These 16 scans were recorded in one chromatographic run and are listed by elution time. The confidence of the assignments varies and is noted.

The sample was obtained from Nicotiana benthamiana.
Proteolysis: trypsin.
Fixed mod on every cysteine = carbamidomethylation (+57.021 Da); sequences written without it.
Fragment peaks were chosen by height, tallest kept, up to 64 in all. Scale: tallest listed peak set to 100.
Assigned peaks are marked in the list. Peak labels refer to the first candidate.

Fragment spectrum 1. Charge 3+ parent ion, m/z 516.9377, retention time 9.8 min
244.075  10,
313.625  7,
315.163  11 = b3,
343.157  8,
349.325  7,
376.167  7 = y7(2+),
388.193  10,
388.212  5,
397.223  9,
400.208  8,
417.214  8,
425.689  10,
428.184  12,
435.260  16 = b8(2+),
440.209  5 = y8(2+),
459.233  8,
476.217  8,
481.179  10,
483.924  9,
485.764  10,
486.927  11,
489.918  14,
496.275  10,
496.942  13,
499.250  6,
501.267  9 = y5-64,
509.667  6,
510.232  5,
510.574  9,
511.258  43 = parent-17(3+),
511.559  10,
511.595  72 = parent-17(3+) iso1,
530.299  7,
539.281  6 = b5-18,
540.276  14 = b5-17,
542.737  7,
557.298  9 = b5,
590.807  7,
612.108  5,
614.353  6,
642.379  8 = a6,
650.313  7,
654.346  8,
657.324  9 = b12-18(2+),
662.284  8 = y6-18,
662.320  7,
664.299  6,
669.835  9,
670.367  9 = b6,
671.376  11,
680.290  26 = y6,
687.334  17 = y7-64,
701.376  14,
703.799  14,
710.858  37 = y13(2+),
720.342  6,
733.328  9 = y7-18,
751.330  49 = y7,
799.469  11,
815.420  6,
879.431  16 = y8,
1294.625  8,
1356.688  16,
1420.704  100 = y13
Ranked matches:
1. KGEELLKADEM[Oxidation]AAK, 0.90
Cleavages seen: 6 of 13
Residues whose order the peaks leave open: G2-E3, E4-L5, D9-K14

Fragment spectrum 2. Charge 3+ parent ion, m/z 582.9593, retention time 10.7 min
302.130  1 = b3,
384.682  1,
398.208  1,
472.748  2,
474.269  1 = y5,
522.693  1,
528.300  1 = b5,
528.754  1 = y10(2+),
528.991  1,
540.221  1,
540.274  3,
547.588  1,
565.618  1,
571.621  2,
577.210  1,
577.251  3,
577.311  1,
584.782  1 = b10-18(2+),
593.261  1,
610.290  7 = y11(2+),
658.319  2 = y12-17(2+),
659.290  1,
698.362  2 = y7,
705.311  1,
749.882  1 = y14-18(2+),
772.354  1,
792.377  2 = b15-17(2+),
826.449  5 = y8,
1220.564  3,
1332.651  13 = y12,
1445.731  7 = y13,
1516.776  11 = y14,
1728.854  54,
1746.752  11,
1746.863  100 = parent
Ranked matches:
1. ETALLYDDKHSAAANK, 0.99
Cleavages seen: 8 of 15
Residues whose order the peaks leave open: E1-T2, H10-S11, A12-K16

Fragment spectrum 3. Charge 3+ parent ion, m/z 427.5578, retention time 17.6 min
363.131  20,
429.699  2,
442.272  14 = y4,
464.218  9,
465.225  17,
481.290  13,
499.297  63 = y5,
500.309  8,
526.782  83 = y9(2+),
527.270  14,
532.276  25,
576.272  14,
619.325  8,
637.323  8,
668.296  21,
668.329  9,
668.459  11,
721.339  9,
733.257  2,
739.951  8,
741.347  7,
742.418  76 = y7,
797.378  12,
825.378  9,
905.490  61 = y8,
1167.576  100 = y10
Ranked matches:
1. LDFYDKGVAPR, 0.99
Cleavages seen: 6 of 10
Residues whose order the peaks leave open: D5-K6, V8-R11

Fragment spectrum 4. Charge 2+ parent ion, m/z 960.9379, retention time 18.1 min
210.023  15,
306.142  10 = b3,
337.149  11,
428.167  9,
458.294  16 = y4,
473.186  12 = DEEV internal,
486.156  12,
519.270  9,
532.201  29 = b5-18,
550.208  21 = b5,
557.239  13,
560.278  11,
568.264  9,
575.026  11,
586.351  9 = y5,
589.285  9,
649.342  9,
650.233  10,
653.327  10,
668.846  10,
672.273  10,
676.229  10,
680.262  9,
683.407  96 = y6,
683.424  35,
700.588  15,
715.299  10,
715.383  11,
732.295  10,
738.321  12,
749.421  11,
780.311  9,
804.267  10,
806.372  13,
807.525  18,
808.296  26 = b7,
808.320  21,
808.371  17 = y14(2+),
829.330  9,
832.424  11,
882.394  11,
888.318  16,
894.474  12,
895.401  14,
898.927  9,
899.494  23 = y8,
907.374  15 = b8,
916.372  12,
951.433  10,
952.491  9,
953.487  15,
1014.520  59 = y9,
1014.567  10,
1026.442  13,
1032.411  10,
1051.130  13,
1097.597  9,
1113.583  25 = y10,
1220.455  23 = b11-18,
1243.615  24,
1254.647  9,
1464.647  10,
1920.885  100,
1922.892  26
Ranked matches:
1. SAFEDEEVDSEPQPITK, 0.99
Cleavages seen: 8 of 16
Residues whose order the peaks leave open: S1-F3, E4-D5, S10-E11, P14-K17

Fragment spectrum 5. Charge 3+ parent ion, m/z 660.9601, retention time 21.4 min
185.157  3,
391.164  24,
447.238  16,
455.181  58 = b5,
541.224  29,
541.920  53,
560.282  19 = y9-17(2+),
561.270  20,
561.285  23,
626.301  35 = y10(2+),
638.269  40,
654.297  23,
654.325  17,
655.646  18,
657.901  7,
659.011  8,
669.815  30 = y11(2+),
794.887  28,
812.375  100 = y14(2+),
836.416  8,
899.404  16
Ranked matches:
1. ADGNPGMSDEEVRDFVSR, 0.60

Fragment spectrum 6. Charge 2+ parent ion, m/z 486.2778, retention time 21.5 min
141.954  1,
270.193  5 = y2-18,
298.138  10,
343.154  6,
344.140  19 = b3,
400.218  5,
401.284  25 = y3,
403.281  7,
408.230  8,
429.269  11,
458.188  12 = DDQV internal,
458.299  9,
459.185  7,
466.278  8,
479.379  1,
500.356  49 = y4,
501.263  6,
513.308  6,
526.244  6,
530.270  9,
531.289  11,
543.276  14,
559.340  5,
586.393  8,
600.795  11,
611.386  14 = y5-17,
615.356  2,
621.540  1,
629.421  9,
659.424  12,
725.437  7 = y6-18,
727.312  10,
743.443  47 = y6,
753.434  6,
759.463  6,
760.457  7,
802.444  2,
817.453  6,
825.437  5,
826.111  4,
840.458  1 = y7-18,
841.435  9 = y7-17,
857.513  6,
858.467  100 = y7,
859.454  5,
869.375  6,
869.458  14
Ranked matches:
1. LDDQVLLR, 0.98
Cleavages seen: 5 of 7
Residues whose order the peaks leave open: L6-R8

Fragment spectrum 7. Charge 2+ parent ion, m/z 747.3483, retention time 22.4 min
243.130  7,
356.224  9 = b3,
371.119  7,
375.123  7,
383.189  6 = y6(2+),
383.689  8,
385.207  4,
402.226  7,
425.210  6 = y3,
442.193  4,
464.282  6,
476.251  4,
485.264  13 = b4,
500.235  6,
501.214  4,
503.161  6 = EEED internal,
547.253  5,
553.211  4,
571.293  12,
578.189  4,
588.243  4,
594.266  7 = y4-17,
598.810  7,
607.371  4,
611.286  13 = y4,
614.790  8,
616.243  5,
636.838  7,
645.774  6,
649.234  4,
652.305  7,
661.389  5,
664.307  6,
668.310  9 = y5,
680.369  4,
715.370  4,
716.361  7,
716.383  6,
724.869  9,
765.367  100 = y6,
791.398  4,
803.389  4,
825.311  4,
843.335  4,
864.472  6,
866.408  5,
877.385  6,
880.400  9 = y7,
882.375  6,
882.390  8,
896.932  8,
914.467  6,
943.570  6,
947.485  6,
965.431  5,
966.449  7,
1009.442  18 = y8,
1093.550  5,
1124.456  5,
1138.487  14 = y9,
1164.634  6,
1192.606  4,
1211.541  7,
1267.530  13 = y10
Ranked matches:
1. ILEEEDPGWYSR, 0.99
Cleavages seen: 8 of 11
Residues whose order the peaks leave open: Y10-R12

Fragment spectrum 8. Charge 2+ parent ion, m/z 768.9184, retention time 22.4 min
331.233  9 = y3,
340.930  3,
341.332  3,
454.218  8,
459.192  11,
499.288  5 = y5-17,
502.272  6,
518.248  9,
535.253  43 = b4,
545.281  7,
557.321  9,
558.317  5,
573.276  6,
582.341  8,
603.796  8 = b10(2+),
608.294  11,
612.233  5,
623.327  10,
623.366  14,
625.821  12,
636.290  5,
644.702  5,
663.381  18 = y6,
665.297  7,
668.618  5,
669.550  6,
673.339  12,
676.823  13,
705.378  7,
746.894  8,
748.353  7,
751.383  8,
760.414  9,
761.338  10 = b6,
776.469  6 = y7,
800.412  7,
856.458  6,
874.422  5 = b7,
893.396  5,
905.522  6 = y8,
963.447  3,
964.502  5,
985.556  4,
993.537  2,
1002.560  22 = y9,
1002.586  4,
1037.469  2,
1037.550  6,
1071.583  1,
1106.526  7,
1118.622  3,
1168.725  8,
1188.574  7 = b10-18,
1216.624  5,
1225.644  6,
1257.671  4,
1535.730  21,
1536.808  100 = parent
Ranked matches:
1. YEKNPELFGQLAK, 0.90
Cleavages seen: 5 of 12
Residues whose order the peaks leave open: Y1-N4, F8-Q10, L11-K13

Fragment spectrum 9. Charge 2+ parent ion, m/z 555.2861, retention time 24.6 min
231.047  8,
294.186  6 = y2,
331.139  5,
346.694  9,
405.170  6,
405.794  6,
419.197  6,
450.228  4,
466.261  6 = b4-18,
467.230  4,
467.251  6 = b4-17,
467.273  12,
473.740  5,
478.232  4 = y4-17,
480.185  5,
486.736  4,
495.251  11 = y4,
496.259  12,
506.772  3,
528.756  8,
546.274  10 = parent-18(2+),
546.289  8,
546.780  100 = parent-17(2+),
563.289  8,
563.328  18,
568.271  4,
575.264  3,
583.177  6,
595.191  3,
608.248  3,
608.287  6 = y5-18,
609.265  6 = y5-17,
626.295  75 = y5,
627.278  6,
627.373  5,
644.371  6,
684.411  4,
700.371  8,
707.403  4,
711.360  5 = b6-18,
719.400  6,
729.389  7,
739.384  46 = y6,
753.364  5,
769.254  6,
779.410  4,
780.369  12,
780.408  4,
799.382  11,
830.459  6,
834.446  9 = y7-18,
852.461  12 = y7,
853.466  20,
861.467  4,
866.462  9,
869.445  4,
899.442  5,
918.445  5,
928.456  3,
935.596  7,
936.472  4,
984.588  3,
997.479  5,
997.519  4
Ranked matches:
1. QELIMNSFK, 0.99
Cleavages seen: 5 of 8
Residues whose order the peaks leave open: Q1-E2, N6-S7, F8-K9

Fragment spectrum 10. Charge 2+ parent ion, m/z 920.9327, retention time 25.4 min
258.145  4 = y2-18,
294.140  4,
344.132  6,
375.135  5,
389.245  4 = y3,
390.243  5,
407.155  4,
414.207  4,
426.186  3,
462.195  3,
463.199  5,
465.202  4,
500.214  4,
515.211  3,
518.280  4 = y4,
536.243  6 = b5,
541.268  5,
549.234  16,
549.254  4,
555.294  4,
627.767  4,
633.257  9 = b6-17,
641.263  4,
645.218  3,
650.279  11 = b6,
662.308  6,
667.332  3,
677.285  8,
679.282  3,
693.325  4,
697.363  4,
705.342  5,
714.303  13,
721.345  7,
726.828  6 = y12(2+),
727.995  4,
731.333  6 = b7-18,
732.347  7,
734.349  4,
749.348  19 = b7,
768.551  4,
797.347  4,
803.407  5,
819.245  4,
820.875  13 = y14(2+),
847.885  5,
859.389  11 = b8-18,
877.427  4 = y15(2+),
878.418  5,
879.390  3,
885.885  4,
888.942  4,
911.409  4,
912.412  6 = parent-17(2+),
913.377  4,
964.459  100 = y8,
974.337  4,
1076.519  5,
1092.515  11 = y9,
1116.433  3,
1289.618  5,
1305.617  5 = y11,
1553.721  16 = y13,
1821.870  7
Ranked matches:
1. SISTM[Oxidation]NVQPSFDELEK, 0.99
Cleavages seen: 10 of 15
Residues whose order the peaks leave open: P9-D12, L14-K16

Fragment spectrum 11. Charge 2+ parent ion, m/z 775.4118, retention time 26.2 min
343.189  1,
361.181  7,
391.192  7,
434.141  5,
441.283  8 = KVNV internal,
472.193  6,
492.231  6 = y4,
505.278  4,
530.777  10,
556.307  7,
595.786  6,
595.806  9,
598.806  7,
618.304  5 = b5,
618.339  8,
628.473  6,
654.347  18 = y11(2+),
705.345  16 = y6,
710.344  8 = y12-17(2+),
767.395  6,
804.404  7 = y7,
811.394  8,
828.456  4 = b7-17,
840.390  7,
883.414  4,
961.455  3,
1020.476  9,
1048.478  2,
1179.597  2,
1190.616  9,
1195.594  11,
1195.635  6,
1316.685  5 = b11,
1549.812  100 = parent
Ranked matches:
1. LELFDKVNVEESK, 0.99
Cleavages seen: 6 of 12
Residues whose order the peaks leave open: L1-E2, L3-D5, N8-V9, S12-K13

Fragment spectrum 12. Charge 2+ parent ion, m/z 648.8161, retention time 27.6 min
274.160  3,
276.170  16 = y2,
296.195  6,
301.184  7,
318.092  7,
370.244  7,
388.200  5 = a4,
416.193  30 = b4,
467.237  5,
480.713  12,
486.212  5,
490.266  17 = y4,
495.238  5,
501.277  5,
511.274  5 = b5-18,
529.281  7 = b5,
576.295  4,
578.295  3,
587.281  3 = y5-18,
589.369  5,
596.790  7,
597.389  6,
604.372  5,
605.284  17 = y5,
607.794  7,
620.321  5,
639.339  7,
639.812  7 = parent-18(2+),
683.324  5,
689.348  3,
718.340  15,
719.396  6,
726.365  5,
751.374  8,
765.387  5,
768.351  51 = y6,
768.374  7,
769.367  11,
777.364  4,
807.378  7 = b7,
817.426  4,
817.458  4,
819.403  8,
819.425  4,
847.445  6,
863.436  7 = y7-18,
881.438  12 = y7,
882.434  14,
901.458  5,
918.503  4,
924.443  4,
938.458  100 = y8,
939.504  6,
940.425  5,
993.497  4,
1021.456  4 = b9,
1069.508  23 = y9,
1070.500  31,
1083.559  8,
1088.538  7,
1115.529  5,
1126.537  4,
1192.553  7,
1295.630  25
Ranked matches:
1. NIMGIYDVDTR, 0.99
Cleavages seen: 7 of 10
Residues whose order the peaks leave open: N1-I2, V8-D9, T10-R11

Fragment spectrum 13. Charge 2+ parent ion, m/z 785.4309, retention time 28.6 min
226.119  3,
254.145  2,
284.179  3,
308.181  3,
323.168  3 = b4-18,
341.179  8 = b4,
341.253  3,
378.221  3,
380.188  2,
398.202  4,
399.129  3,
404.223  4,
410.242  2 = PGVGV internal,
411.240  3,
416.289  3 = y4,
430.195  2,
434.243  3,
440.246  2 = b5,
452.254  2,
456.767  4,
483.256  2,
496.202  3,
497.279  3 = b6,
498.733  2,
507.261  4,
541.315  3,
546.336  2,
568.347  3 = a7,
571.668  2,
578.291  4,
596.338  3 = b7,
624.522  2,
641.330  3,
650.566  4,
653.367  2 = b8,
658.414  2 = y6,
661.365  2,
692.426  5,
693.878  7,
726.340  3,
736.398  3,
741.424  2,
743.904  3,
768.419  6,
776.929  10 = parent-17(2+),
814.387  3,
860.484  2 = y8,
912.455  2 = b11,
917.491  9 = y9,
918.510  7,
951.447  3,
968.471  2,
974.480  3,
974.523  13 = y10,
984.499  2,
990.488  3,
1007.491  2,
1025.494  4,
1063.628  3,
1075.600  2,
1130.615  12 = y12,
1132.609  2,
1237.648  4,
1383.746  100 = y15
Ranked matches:
1. VSPGVGVGGSDLEGIVK, 0.99
Cleavages seen: 9 of 16
Residues whose order the peaks leave open: V1-S2, P3-G4, S10-D11, L12-E13, G14-K17

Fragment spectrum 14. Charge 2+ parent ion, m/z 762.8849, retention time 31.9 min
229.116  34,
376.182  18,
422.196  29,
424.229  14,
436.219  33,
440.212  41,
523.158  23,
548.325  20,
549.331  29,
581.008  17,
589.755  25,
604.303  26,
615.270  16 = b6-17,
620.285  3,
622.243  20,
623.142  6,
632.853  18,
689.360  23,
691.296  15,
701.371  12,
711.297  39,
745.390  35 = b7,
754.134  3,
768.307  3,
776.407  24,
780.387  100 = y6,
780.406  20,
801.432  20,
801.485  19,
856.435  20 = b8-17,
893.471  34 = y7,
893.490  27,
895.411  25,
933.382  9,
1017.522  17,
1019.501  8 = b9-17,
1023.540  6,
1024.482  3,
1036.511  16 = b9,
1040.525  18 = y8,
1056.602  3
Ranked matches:
1. AGDQLFIQYDLNK, 0.90
Cleavages seen: 4 of 12
Residues whose order the peaks leave open: A1-L5, Q8-Y9, D10-K13

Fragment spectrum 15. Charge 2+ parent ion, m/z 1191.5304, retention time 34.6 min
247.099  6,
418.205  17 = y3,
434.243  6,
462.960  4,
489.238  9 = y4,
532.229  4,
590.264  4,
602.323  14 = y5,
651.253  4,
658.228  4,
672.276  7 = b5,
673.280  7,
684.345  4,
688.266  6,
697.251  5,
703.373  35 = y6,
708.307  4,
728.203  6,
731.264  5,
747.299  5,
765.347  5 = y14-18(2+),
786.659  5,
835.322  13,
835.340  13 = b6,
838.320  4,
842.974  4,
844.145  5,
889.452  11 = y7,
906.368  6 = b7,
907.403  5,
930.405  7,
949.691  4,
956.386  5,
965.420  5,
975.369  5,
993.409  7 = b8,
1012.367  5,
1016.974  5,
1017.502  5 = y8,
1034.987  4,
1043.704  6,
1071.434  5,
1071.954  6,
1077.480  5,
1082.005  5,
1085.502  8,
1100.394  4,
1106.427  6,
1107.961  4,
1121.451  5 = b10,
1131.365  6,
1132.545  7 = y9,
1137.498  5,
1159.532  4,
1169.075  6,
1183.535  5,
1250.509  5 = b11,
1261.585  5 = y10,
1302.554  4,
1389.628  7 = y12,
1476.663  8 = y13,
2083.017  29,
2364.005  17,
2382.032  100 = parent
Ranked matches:
1. M[Oxidation]VFDYYASGAEDQWTLAENR, 0.90
Cleavages seen: 12 of 19
Residues whose order the peaks leave open: M1-Y5, G9-A10, E18-R20

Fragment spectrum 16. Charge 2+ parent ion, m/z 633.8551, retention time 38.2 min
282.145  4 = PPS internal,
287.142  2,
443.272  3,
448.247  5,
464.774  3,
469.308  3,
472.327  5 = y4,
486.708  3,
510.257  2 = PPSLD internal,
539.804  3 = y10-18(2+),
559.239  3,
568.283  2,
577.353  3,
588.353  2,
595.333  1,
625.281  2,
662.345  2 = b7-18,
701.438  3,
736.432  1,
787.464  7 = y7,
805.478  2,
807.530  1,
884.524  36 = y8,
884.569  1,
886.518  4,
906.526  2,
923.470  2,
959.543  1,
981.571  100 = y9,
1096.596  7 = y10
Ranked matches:
1. GIDPPSLDILAR, 0.90
Cleavages seen: 5 of 11
Residues whose order the peaks leave open: G1-I2, S6-D8, I9-R12